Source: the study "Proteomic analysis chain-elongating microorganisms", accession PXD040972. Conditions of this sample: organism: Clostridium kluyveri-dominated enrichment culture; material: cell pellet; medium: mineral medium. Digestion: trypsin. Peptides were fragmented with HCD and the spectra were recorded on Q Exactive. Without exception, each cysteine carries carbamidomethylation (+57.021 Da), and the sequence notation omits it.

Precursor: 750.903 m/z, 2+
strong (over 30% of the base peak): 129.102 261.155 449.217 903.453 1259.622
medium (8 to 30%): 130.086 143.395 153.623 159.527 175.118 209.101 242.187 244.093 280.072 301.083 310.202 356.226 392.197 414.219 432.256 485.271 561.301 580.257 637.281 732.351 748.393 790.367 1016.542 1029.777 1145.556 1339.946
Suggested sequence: LKNELINDEKER
Reliability: 99%
Mods: none | Formula: C63H109N19O23 | Intensity explained: 31% | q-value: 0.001
What each peak is:
175.118,y1
242.187,b2
356.226,b3
432.256,y3
485.271,b4
561.301,y4
790.367,y6
903.453,y7
1016.542,y8
1259.622,y10